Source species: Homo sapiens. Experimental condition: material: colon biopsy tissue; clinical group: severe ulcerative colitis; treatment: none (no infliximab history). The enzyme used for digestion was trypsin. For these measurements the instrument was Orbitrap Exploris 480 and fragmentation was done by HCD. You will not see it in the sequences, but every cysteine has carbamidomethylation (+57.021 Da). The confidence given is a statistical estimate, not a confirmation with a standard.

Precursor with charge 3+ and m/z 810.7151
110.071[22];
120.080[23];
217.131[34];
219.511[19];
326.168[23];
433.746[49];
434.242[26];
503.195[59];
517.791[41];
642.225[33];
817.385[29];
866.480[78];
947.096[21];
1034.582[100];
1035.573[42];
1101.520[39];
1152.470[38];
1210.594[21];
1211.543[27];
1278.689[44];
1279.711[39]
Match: TQHCDPEHFPFPAPANAPLQR
ID confidence: fairly high, 90%
Modifications: only the fixed ones
Chemical formula: C108H156N32O31S
Calculated monoisotopic mass: 2429.1335 Da
Error: -4.1 ppm
Backbone bonds with an ion: 5 of 20
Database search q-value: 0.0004
Protein's organism: Homo sapiens
Peak assignments: imm H = 110.071; imm F = 120.080; y8^2+ = 433.746; b8^2+ = 503.195; y10^2+ = 517.791; b5 = 642.225; y8 = 866.480; y10 = 1034.582; b9 = 1152.470; y12 = 1278.689